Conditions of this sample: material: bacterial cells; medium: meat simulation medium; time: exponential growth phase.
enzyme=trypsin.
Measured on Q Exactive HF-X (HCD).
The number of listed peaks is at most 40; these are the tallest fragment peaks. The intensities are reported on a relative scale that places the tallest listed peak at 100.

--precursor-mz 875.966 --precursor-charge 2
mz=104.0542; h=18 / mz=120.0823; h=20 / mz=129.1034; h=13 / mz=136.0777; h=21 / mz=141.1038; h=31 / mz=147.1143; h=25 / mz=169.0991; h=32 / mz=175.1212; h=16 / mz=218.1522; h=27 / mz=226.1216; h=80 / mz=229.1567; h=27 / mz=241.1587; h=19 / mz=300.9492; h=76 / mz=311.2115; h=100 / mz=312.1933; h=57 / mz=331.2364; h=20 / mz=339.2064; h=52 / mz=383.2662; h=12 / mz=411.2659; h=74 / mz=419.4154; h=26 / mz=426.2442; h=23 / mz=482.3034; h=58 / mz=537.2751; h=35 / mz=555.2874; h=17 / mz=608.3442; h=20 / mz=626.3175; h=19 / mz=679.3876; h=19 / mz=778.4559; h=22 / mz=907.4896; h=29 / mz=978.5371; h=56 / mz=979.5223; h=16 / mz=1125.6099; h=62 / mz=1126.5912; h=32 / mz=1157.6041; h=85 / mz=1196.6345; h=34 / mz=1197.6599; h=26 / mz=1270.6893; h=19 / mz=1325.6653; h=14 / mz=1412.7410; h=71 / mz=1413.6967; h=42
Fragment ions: 311.2115 a4 | 226.1216 b3 | 1412.7410 y13 | 1125.6099 y10 | 978.5371 y9 | 339.2064 b4 | 537.2751 b6-H2O | 1196.6345 y11 | 169.0991 b2 | 141.1038 a2 | 907.4896 y8 | 218.1522 y2 | 147.1143 y1 | 426.2442 b5 | 778.4559 y7 | 136.0777 imm. Y | 608.3442 y5 | 331.2364 y3 | 120.0823 imm. F | 679.3876 y6 | 626.3175 b7 | 555.2874 b6 | 1325.6653 y12 | 129.1034 y1-H2O
Potential peptides:
- PAGISEAFAEVANYLAK, probability 0.99
PTMs: none
Chemical formula: C80H123N19O25
Calculated mass: 1749.8938 Da
Bond coverage: 14 of 16
Source protein: Alanine--tRNA ligase (alaS, A0AB35G0M1)
Organism: Leuconostoc gelidum
Measured neutral mass: 1749.917 Da
Order taken from the database: P1-A2, N13-Y14